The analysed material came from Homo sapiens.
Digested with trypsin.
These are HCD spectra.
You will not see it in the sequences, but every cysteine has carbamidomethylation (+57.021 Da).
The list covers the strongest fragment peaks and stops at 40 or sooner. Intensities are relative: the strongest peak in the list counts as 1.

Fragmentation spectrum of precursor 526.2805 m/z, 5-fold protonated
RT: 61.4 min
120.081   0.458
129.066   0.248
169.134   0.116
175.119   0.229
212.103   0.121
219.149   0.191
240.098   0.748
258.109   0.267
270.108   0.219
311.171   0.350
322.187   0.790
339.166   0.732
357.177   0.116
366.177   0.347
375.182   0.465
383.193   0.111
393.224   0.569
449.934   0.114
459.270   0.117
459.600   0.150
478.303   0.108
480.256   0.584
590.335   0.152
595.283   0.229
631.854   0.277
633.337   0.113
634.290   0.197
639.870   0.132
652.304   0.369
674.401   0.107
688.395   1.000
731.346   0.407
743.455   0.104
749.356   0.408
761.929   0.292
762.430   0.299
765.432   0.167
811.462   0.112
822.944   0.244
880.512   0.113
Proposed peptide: EQVFPVDALHHKPGPLLPGDSAFR
Confidence in the match: strong
Competing matches: -
Modifications: none
Calculated mass: 2626.3656 Da
Mass error: +0.2 ppm
Protein: DNA polymerase subunit gamma-2 (POLG2, Q9UHN1)
Residues: 123-146
Order taken from the database: E1-Q2, F4-L17
Ions assigned: 175.119 (y1), 322.187 (y2), 393.224 (y3), 480.256 (y4), 595.283 (y5), 652.304 (y6), 749.356 (y7), 375.182 (y7++), 258.109 (b2), 357.177 (b3), 634.290 (y6-H2O), 731.346 (y7-H2O), 366.177 (y7-H2O++), 240.098 (b2-H2O), 339.166 (b3-H2O), 270.108 (internal PGD), 383.193 (internal PVDA), 478.303 (internal PGPLL), 633.337 (internal PVDALH), 120.081 (F immonium)